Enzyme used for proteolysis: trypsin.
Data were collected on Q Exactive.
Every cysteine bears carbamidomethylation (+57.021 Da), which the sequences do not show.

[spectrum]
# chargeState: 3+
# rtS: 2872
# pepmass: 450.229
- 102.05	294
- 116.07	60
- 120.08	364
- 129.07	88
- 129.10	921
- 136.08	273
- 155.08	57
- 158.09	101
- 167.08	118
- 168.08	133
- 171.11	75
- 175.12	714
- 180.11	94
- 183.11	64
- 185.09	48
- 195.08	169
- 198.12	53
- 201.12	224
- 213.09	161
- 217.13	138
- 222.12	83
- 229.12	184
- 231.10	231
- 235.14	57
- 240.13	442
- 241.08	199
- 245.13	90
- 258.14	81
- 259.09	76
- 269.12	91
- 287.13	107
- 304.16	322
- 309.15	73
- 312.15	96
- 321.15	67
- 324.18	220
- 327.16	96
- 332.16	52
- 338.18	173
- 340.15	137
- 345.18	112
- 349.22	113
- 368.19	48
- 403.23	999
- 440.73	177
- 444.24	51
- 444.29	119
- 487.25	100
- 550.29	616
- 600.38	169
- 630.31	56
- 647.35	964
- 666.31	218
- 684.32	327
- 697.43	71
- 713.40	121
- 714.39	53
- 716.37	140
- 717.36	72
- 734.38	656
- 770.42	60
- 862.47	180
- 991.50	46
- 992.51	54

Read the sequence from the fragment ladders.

Precursor neutral mass is 1347.665 Da (m/z 450.229, charge state 3+).

Stepping through the y ions from the C-terminus, beginning from water plus a proton (19.018):
y1 175.12: +156.10 = R
y2 304.16: +129.04 = E
y3 403.23: +99.07 = V
y4 550.29: +147.06 = F
y5 647.35: +97.06 = P
y6 734.38: +87.03 = S
y7 862.47: +128.09 = K
Last y ion to whole peptide (MH+): 486.20 = a stretch of undetermined residues

So far the sequence reads {486.20}KSPFVER, with masses in place of the unread parts.

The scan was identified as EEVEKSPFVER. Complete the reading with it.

486.20: EEVE, 486.196 by calculation
Its calculated mass is 1347.667 Da, and the precursor gives 1347.665.

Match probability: 99%
What each peak is:
175.12	y1
304.16	y2
403.23	y3
550.29	y4
647.35	y5
324.18	y5 2+
734.38	y6
862.47	y7
259.09	b2
158.09	y1-NH3
287.13	y2-NH3
716.37	y6-H2O
717.36	y6-NH3
487.25	y8-H2O 2+
241.08	b2-H2O
340.15	b3-H2O
684.32	b6-H2O
102.05	a1
231.10	a2
167.08	int. SP-H2O
185.09	int. SP
201.12	int. EV-CO
217.13	int. PF-CO
229.12	int. EV
240.13	int. EK-H2O
245.13	int. PF
258.14	int. EK
327.16	int. EKS-H2O
332.16	int. SPF
345.18	int. EKS
444.24	int. VEKS
120.08	immonium F